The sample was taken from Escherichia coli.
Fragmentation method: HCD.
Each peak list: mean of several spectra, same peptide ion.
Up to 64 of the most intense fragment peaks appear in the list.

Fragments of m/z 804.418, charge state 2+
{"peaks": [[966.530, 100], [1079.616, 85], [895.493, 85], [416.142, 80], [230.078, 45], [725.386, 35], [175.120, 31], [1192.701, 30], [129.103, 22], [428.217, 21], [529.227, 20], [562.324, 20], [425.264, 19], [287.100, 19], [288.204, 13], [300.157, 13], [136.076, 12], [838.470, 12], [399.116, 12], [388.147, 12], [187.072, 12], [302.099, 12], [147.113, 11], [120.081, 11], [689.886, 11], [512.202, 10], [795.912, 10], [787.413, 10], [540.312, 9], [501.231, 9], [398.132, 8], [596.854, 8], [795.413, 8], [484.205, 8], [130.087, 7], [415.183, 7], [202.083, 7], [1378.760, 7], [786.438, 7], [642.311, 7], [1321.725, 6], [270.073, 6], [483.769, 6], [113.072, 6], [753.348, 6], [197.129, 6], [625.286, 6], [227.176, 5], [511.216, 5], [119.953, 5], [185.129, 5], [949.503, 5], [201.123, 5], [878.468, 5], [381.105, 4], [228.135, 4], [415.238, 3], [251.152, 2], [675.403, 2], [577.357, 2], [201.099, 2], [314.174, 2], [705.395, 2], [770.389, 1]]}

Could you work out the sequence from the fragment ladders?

With m/z 804.418 and charge 2+, the precursor has a neutral mass of 1606.821 Da.

From a start of water plus a proton (19.018), the y ions read from the C-terminal end:
y1 175.120: +156.102 = R
y2 288.204: +113.084 = L/I
y3 425.264: +137.060 = H
y4 562.324: +137.060 = H
y5 725.386: +163.062 = Y
y6 838.470: +113.084 = L/I
y7 895.493: +57.023 = G
y8 966.530: +71.037 = A
y9 1079.616: +113.086 = L/I
y10 1192.701: +113.085 = L/I
y12 1378.760: +186.059 = a mass that would fit A + D, or E + G
Between the last y ion and the whole peptide (MH+): 229.07 = a mass that would fit D + N

b ions: N-terminus first, starting mass one proton (1.007):
b2 230.078: +229.071 = a mass that would fit D + N
b3 287.100: +57.022 = G
b4 416.142: +129.042 = E
b5 529.227: +113.085 = L/I
b6 642.311: +113.084 = L/I

Reading, N- to C-terminus: {229.071}GELLAGLYHHLR (unresolved stretches are given as masses). Leu and Ile weigh the same, so both are written L.

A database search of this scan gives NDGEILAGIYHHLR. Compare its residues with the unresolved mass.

229.071 = ND (calculated 229.070)
Its calculated mass is 1606.822 Da, and the precursor gives 1606.821.

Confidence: 99%
Ion assignments:
136.076  Imm-Y
175.120  y(1)
185.129  int. LA
187.072  int. GE
202.083  a(2)
227.176  int. IL
230.078  b(2)
251.152  int. HL
270.073  b(3)-NH3
287.100  b(3)
288.204  y(2)
300.157  int. GEI
302.099  int. DGE
388.147  a(4)
398.132  b(4)-H2O
399.116  b(4)-NH3
415.183  int. DGEI
416.142  b(4)
425.264  y(3)
483.769  y(8)++
501.231  a(5)
511.216  b(5)-H2O
512.202  b(5)-NH3
529.227  b(5)
540.312  y(9)++
562.324  y(4)
596.854  y(10)++
625.286  b(6)-NH3
642.311  b(6)
689.886  y(12)++
725.386  y(5)
753.348  b(8)-NH3
795.413  prec-H2O++
795.912  prec-NH3++
838.470  y(6)
878.468  y(7)-NH3
895.493  y(7)
949.503  y(8)-NH3
966.530  y(8)
1079.616  y(9)
1192.701  y(10)
1378.760  y(12)